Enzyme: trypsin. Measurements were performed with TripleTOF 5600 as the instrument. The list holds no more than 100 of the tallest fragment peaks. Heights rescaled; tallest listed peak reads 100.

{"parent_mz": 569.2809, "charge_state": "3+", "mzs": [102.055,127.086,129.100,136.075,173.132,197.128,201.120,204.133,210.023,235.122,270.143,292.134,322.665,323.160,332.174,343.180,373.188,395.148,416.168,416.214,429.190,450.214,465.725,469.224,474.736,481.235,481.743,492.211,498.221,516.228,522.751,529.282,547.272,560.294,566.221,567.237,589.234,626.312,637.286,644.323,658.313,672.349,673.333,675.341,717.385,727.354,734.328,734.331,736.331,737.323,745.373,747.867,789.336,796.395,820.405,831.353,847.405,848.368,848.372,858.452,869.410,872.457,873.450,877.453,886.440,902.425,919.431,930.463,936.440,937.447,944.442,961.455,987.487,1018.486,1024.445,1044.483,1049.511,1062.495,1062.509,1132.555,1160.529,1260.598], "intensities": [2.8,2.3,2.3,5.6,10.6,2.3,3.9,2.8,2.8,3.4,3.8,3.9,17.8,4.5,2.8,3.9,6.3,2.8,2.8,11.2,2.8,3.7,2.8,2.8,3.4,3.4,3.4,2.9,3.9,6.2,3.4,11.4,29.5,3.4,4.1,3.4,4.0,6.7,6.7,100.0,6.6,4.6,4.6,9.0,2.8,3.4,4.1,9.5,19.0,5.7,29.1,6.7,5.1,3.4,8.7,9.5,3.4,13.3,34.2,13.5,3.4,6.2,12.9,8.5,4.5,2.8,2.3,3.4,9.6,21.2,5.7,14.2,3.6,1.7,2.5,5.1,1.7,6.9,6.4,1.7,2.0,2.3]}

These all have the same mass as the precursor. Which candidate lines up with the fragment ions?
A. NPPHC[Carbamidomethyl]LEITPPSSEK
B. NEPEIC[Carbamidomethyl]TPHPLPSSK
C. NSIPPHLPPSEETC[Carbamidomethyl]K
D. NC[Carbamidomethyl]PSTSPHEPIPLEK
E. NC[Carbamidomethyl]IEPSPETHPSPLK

Option: A; peptide: NPPHC[Carbamidomethyl]LEITPPSSEK.

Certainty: confident
Peak assignments: 102.055 = immonium E, 292.134 = b3-NH3, 322.665 = y6(2+), 373.188 = y7(2+), 395.148 = internal PHC[Carbamidomethyl], 416.168 = b7-NH3(2+), 429.190 = b4-NH3, 450.214 = y4, 481.235 = b8(2+), 498.221 = internal PPSSE, 522.751 = b9-H2O(2+), 547.272 = y5, 626.312 = y6-H2O, 644.323 = y6, 727.354 = y7-H2O, 734.328 = internal PPHC[Carbamidomethyl]LE, 745.373 = y7, 747.867 = y13(2+), 796.395 = y14(2+), 831.353 = b7-NH3, 848.372 = b7, 858.452 = y8, 944.442 = b8-NH3, 961.455 = b8, 987.487 = y9, 1044.483 = b9-H2O, 1062.509 = b9, 1260.598 = y11